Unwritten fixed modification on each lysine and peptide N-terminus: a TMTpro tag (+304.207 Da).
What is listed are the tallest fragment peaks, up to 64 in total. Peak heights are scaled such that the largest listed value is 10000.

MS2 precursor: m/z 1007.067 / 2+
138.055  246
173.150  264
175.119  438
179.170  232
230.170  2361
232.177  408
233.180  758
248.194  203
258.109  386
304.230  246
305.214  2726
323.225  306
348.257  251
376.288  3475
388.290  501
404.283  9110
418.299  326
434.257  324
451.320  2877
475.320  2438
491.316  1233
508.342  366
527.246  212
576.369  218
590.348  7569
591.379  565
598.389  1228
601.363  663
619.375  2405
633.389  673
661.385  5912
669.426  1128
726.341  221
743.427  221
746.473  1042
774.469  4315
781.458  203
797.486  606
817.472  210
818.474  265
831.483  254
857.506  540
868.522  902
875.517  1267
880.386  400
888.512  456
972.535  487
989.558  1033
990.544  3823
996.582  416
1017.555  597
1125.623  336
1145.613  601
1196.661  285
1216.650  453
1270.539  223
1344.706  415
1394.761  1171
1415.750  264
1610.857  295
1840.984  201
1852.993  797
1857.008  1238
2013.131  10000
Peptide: VSQPTAEQAQAFK
Reliability: 99%
Lower-ranked matches: nothing close
Share of listed intensity explained: 52%
Bond coverage: 11 of 12
Protein match: Serine/threonine-protein kinase A-Raf (ARAF, P10398)
Peaks accounted for: cleaved tag at 305.21; a1 at 376.29; b1 at 404.28; y1 at 451.32; b2 at 491.32; internal PTAEQ at 527.25; a3 at 591.38; y2 at 598.39; b3-18 at 601.36; b3 at 619.38; y3 at 669.43; y4 at 797.49; b5 at 817.47; y5 at 868.52; b6 at 888.51; a7 at 989.56; y6 at 996.58; b7 at 1017.56; y7 at 1125.62; b8 at 1145.61; y8 at 1196.66; b9 at 1216.65; b10 at 1344.71; y10 at 1394.76; b11 at 1415.75; precursor at 2013.13

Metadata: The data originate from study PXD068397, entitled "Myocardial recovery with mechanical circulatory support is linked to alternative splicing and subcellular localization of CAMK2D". organism=Homo sapiens. The digestion used trypsin. Acquisition was done on Q Exactive HF-X. Fragment peaks have been charge-reduced to 1+ wherever their charge could be determined.